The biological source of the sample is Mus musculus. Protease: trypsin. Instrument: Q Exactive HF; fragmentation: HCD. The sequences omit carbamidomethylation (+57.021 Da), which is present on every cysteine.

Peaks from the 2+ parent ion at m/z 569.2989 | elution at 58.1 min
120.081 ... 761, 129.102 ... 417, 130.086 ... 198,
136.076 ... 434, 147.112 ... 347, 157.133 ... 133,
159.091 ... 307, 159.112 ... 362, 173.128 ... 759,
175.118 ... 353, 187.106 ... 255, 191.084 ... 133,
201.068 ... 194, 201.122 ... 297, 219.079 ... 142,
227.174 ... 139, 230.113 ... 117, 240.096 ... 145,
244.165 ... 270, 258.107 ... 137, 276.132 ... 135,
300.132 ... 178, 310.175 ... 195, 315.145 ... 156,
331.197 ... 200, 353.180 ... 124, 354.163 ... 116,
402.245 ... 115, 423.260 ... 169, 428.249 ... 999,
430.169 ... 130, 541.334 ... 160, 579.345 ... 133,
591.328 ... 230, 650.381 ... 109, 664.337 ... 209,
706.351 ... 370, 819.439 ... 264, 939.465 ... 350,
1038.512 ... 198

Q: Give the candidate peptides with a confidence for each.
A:
#1 VSDWQVLYK 99%

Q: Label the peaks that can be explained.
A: 129.102 [y_1-H2O], 130.086 [y_1-NH3], 136.076 [imm Y], 147.112 [y_1], 159.091 [imm W], 159.112 [a_2], 187.106 [b_2], 310.175 [y_2], 423.260 [y_3], 430.169 [int DWQ], 650.381 [y_5], 819.439 [y_6-NH3], 1038.512 [y_8]

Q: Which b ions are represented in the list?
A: b2.

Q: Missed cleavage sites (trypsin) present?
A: Count: 0.